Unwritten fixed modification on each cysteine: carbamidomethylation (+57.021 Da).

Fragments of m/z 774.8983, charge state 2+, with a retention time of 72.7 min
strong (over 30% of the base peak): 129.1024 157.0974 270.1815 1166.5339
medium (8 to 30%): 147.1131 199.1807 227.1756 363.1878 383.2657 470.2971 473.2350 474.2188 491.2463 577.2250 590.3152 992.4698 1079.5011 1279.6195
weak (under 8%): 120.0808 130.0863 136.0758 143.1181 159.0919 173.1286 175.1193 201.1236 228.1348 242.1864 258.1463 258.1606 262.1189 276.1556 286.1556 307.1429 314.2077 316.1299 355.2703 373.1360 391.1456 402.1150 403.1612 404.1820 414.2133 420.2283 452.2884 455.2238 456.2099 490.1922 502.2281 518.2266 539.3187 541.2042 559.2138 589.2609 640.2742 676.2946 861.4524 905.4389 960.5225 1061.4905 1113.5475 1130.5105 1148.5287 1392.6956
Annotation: 147.1131 y1; 276.1556 y2; 363.1878 y3; 491.2463 y4; 590.3152 y5; 905.4389 y7; 992.4698 y8; 1079.5011 y9; 1166.5339 y10; 1279.6195 y11; 1392.6956 y12; 157.0974 b1; 270.1815 b2; 383.2657 b3; 470.2971 b4; 130.0863 y1-NH3; 258.1463 y2-H2O; 473.2350 y4-H2O; 474.2188 y4-NH3; 1061.4905 y9-H2O; 1148.5287 y10-H2O; 452.2884 b4-H2O; 539.3187 b5-H2O; 129.1024 a1; 242.1864 a2; 355.2703 a3; 173.1286 internal-LS-CO; 199.1807 internal-LL-CO; 201.1236 internal-LS; 227.1756 internal-LL; 228.1348 internal-VQ; 258.1606 internal-WV-CO; 286.1556 internal-WV; 314.2077 internal-LLS; 316.1299 internal-EW; 391.1456 internal-SSSE; 403.1612 internal-SEW; 414.2133 internal-WVQ; 490.1922 internal-SSEW; 502.2281 internal-SEWV; 159.0919 Imm-W
Interpretation: [Carbamyl]-LLLSSSEWVQSEK
Confidence: very strong
Other candidates: nothing close
Modifications: carbamylation on the N-terminus
Chemical formula: C68H109N17O24
Precursor mass error: -0.7 ppm
Share of listed intensity explained: 85%
Organism: Homo sapiens
Precursor neutral mass: 1547.782 Da
Order taken from the database: E7-W8

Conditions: Sampled organism(s): Homo sapiens. Experimental condition: clinical group: histologically normal; time: adult; material: CD4+ T cells; extract: basic reversed-phase peptide fractionation; method: basic reversed-phase fractionation, LTQ Orbitrap Elite; fraction: 18. Protein digestion was performed with trypsin. Peptide fragmentation: HCD.